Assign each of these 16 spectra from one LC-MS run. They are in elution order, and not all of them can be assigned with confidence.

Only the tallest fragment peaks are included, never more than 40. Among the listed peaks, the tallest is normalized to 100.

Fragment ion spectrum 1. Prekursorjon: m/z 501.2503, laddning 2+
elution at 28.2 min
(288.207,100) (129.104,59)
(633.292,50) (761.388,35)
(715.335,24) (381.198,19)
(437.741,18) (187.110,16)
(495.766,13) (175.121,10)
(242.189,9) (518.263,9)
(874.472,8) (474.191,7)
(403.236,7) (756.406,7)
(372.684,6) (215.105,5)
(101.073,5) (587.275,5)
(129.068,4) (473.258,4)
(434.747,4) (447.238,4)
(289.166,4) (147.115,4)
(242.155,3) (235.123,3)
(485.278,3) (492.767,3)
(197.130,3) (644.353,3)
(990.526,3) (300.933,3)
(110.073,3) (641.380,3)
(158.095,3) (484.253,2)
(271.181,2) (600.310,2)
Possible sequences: none found

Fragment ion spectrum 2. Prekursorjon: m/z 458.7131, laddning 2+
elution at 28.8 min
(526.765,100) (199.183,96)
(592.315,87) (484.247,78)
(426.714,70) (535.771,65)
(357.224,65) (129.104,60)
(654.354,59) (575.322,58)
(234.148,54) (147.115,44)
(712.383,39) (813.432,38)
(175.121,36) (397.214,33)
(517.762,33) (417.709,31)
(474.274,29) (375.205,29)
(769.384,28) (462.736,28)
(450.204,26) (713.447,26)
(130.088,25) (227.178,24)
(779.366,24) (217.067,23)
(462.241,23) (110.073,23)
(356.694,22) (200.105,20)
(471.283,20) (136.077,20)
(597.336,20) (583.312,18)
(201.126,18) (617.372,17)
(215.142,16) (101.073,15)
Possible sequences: no reliable match

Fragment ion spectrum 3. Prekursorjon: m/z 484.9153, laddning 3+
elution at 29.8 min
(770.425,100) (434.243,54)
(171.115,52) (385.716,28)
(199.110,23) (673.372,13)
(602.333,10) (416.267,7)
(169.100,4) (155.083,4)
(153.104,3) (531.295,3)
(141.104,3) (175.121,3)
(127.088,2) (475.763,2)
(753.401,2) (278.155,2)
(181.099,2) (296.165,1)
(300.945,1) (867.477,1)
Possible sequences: none found

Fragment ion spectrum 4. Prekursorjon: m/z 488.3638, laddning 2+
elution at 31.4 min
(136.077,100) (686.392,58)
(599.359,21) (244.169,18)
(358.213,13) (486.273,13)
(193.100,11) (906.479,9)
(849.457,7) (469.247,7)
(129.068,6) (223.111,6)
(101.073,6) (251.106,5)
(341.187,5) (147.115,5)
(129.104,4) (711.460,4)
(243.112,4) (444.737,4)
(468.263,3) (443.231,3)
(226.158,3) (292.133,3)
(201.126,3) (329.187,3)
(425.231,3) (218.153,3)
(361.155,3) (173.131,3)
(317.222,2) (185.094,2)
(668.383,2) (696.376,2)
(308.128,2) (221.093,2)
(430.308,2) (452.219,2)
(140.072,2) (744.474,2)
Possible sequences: unassigned

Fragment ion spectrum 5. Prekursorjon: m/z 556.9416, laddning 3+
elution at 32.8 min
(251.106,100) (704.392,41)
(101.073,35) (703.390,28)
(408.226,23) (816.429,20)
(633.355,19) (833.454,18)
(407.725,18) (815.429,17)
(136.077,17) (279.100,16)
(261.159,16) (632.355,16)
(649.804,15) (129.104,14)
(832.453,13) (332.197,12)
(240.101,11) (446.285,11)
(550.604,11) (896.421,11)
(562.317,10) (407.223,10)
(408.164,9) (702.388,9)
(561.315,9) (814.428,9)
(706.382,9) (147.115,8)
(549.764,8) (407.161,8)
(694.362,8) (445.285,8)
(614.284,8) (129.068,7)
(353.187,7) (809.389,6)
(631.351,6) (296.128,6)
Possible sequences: unidentified

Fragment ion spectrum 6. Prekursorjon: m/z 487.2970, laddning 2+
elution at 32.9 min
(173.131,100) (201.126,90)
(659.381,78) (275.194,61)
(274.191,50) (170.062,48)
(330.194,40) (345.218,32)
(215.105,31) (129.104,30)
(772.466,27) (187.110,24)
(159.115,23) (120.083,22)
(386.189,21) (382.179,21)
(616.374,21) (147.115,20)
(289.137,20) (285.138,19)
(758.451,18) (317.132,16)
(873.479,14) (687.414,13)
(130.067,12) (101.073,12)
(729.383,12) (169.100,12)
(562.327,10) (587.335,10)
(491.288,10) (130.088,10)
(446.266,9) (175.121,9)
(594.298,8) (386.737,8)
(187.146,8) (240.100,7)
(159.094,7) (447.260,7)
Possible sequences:
* TVLPATATAK with an M+1 precursor (fairly confident, 90%)
Formula: C43H77N11O14
Order not shown by the fragments: T1-V2, T6-A9
Peak annotations:
147.115	y1 +K
491.288	y5
562.327	y6 +A
659.381	y7 +P
330.194	y7(2+)
772.466	y8 +L
386.737	y8(2+)
201.126	b2 +TV
129.104	y1-18
130.088	y1-17
173.131	a2
Probably co-isolated: VDAAGLTPTK (2+, m/z 486.78): b2 215.105, y3 345.218, y4 446.266, y6 616.374, y7 687.414, y8 758.451, y9 873.479

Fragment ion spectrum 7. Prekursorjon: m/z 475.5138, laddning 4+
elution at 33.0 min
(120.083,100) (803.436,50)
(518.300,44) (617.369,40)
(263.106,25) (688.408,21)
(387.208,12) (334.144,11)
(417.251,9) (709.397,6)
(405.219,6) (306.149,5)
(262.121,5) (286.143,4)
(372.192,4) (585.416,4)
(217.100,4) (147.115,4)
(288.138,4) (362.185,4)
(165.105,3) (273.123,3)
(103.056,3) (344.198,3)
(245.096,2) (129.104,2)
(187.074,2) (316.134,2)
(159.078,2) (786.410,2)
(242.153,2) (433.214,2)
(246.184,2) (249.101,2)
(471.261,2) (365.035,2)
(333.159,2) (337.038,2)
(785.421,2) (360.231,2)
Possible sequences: no confident match

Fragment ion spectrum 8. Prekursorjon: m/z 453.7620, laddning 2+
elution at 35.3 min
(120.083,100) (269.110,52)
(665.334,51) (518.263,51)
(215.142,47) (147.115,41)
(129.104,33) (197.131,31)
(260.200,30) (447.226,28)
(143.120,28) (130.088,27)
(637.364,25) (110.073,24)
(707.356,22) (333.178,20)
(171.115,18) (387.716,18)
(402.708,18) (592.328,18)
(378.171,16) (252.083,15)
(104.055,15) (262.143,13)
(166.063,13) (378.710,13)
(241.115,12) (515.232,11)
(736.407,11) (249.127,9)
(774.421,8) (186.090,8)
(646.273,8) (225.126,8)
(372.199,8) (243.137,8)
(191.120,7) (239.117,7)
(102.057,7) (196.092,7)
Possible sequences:
* GLAYQNIK (leaning, 65%)
Peak annotations:
147.115	y1 +K
260.200	y2 +I
736.407	y6
171.115	b2 +GL
129.104	y1-18
130.088	y1-17
143.120	a2

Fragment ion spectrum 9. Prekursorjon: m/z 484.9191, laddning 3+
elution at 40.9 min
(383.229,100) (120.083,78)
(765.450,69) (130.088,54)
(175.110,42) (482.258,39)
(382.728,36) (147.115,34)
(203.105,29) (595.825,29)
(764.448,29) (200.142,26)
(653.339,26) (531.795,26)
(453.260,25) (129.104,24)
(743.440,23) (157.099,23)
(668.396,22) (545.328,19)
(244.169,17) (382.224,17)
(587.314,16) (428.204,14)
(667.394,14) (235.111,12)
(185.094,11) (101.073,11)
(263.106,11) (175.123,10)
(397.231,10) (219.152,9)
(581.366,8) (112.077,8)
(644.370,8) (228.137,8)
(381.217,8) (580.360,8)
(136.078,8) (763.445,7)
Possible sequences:
* FDQVGSYLRPDR (fairly confident, 90%)
Formula: C64H97N19O20
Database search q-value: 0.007
Order not shown by the fragments: G5-D11
Peak annotations:
175.123	y1 +R
482.258	y8(2+)
531.795	y9(2+) +V
595.825	y10(2+) +Q
653.339	y11(2+) +D
263.106	b2 +FD
587.314	y10-17(2+)
235.111	a2
101.073	immonium Q
120.083	immonium F
136.078	immonium Y

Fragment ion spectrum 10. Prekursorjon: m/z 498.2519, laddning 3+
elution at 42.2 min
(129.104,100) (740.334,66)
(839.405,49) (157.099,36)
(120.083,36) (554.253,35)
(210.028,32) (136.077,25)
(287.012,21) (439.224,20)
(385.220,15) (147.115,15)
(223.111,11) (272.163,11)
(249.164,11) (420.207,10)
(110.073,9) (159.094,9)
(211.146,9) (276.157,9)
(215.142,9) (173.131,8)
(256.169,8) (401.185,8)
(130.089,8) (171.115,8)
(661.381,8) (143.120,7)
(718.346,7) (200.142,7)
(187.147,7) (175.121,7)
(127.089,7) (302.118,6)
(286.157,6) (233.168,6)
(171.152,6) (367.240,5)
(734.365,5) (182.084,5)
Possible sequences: unknown

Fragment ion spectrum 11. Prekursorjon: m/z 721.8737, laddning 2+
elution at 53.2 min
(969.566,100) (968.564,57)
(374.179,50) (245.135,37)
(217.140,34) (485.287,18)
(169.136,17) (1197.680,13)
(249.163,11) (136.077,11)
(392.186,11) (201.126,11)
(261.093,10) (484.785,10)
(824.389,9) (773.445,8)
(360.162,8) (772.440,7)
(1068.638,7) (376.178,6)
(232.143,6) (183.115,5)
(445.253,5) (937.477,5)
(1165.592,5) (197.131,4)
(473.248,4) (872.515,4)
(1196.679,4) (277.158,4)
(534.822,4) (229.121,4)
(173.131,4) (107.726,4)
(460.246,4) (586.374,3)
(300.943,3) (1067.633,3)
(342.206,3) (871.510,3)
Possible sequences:
* YLDLIANEESFK with an M+1 precursor (tentative, 55%)
Peak annotations:
824.389	y7
937.477	y8 +I
1165.592	y10 +DL
277.158	b2 +YL
392.186	b3 +D
374.179	b3-18
249.163	a2
136.077	immonium Y
Probably co-isolated: IMEVPVGEQLIGR (2+, m/z 720.91): y2 232.143, b2 245.135, b4 473.248, y5 586.374, y7 772.440, y8 871.510, y9 968.564, y10 1067.633, y11 1196.679

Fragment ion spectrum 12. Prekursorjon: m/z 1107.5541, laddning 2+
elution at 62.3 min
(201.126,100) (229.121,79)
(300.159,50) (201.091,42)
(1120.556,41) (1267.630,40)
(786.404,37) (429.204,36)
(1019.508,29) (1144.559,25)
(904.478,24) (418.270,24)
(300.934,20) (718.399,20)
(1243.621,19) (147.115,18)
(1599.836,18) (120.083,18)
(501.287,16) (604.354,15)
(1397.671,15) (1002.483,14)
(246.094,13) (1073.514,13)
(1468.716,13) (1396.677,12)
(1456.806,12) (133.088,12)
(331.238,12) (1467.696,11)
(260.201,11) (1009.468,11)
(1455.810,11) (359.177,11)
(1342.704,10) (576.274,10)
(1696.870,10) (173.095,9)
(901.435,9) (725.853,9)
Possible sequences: none found

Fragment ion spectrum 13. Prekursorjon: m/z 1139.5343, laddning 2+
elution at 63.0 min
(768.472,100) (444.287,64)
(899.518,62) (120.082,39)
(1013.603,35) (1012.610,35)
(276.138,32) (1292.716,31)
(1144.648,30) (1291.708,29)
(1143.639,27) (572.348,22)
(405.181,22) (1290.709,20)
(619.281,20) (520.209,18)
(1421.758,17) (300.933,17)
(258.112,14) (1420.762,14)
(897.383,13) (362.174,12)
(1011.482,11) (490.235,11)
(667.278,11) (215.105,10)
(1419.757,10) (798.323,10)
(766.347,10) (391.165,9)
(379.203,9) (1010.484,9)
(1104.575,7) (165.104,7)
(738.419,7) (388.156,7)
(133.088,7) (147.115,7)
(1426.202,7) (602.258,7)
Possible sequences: unassigned

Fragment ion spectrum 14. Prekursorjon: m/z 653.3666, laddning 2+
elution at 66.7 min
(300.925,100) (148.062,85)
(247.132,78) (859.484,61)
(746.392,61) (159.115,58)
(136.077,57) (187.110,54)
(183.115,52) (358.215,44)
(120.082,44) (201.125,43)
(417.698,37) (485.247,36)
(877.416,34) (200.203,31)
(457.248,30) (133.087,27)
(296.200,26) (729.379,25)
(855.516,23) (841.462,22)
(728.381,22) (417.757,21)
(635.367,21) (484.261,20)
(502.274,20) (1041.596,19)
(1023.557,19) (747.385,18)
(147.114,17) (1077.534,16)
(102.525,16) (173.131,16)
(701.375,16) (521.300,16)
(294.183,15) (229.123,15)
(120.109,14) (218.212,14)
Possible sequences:
* QPLYPFLISVE (fairly confident, 90%)
Formula: C64H96N12O17
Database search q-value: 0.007
Order not shown by the fragments: Q1-Y4, P5-F6, I8-S9
Peak annotations:
148.062	y1 +E
247.132	y2 +V
502.274	b4
746.392	b6 +PF
859.484	b7 +L
229.123	y2-18
484.261	b4-18
485.247	b4-17
728.381	b6-18
1041.596	b9-18
358.215	int(PFL)
120.082	immonium F
136.077	immonium Y

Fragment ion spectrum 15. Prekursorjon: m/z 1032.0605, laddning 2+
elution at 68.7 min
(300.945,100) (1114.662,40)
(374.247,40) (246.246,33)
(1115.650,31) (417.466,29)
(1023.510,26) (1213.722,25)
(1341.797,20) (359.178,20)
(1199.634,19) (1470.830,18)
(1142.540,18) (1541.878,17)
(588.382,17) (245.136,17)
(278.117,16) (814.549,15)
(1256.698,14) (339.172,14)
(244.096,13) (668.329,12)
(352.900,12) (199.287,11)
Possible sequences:
* MLNYAEQVANDLLTIGAVK (confident, 99%)
Formula: C91H151N23O29S
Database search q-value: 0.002
Order not shown by the fragments: M1-L2, A9-D11, T14-I15, G16-K19
Peak annotations:
374.247	y4
588.382	y6 +TI
814.549	y8 +LL
1114.662	y11 +AND
1213.722	y12 +V
1341.797	y13 +Q
1470.830	y14 +E
1541.878	y15 +A
245.136	b2 +ML
359.178	b3 +N

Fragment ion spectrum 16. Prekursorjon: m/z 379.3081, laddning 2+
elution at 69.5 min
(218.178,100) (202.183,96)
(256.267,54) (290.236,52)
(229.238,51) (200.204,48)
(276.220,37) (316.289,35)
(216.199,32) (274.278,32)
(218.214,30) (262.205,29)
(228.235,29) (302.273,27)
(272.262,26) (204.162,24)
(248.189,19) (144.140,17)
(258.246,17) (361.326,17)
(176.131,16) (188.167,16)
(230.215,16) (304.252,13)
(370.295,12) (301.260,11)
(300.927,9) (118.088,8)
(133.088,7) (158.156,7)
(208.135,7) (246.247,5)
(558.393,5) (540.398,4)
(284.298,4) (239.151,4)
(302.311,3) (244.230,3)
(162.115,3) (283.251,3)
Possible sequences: unidentified

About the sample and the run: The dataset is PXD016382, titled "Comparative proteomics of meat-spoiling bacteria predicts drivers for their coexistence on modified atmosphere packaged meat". Digestion of the proteins employed trypsin. Run on Q Exactive HF-X, fragmented with HCD.